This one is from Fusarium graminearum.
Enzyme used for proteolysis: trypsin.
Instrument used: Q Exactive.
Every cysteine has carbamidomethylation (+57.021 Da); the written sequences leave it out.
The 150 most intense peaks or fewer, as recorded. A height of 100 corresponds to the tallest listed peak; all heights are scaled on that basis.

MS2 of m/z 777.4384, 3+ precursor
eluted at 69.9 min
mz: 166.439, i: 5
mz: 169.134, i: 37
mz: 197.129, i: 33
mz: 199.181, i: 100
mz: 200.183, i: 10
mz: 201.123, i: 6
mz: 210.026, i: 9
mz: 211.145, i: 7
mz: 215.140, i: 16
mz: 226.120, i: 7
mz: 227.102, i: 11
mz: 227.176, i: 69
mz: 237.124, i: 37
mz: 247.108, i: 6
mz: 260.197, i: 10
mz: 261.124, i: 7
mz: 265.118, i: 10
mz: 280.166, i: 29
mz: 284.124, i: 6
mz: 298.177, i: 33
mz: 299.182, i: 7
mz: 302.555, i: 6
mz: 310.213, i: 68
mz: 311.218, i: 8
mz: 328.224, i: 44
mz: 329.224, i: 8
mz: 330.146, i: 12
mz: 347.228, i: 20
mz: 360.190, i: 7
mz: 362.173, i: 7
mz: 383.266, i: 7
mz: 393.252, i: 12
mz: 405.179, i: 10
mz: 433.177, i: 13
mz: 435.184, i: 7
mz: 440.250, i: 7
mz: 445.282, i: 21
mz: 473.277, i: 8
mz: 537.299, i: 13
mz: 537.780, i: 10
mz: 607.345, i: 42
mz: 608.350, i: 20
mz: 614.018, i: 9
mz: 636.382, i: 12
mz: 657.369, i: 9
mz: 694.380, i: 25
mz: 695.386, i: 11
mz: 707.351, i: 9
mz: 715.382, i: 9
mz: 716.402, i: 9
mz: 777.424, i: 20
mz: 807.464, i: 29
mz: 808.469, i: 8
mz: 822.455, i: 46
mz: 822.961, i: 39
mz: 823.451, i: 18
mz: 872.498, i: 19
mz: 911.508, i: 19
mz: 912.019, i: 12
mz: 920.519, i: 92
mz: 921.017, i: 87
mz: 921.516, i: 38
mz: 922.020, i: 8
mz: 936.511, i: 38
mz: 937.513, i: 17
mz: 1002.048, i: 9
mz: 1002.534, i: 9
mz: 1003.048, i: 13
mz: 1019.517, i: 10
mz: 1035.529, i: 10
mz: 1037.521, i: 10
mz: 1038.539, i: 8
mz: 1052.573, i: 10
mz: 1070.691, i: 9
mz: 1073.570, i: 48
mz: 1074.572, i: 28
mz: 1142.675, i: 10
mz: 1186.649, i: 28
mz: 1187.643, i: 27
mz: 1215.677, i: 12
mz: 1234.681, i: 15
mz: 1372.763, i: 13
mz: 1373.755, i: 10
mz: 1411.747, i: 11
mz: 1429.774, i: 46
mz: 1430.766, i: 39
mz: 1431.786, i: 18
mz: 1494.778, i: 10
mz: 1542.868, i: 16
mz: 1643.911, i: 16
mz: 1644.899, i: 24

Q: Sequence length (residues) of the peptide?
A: It contains 21 residues.

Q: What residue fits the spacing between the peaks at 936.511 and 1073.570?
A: Difference 137.059, in line with histidine (H) (residue mass 137.059).

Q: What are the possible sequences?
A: LLTYPVTIGSVLHELSPYSIK (confidence 99%)

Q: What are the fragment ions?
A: 169.134 = int(PV-28) | 197.129 = int(PV) | 199.181 = a2 | 200.183 = a2 isotope | 201.123 = int(VT) | 215.140 = int(LT) | 227.176 = b2 | 237.124 = int(TY-28) | 247.108 = int(TY-18) | 260.197 = y2 | 261.124 = int(YP) | 265.118 = int(TY) | 280.166 = int(PVT-18) | 298.177 = int(PVT) | 299.182 = int(PVT) isotope | 310.213 = b3-18 | 311.218 = b3-18 isotope | 328.224 = b3 | 329.224 = b3 isotope | 347.228 = y3 | 360.190 = int(YPV) | 362.173 = int(TYP) | 473.277 = b4-18 | 607.345 = y5 | 608.350 = y5 isotope | 694.380 = y6 | 695.386 = y6 isotope | 715.382 = y13^2 | 807.464 = y7 | 808.469 = y7 isotope | 822.455 = y15^2 | 822.961 = y15^2 isotope | 911.508 = y17-18^2 | 920.519 = y17^2 | 921.017 = y17^2 isotope | 921.516 = y17^2 2nd isotope | 922.020 = y17^2 3rd isotope | 936.511 = y8 | 937.513 = y8 isotope | 1002.048 = y18^2 | 1052.573 = y19^2 | 1073.570 = y9 | 1074.572 = y9 isotope | 1186.649 = y10 | 1187.643 = y10 isotope | 1372.763 = y12 | 1373.755 = y12 isotope | 1411.747 = y13-18 | 1429.774 = y13 | 1430.766 = y13 isotope | 1542.868 = y14 | 1643.911 = y15

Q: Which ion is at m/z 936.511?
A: m/z 936.511 is labelled y8, which refers to the last 8 residues (ELSPYSIK), charge 1+.